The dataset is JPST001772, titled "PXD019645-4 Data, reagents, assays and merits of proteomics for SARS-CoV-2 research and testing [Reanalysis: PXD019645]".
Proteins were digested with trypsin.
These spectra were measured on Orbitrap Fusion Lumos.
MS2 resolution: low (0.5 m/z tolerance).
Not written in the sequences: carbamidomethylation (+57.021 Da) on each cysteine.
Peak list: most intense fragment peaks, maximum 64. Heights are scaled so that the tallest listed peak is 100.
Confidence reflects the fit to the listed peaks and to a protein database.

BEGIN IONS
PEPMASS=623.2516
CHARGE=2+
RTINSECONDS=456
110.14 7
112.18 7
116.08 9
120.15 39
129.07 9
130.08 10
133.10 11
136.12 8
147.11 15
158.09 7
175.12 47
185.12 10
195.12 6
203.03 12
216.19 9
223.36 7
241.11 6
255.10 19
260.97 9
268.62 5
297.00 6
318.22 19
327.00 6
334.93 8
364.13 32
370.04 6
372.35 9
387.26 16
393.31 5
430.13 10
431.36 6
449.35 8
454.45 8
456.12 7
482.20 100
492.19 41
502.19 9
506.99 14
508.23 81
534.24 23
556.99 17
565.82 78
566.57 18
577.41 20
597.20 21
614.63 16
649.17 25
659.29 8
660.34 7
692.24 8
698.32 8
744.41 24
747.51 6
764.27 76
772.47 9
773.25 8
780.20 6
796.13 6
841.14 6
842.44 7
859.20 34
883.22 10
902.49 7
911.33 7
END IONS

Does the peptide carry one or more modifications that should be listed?
The answer is no.

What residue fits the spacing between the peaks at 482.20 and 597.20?
The gap equals 115.00 and corresponds to aspartate (D), which has a residue mass of 115.03.

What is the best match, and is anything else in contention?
{"DDRDFDFCR": "confident, 99%"}

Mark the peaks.
120.15 immonium F | 158.09 y1-NH3 | 175.12 y1 | 203.03 a2 | 370.04 b3-NH3 | 387.26 b3 | 430.13 y6++ | 482.20 y3 | 502.19 b4 | 508.23 y7++ | 565.82 y8++ | 597.20 y4 | 649.17 b5 | 744.41 y5 | 764.27 b6 | 842.44 y6-NH3 | 859.20 y6 | 911.33 b7

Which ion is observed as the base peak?
The ion at m/z 482.20 is y3, corresponding to the last 3 residues (FCR), charge 1+.

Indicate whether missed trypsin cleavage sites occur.
1 (after R3).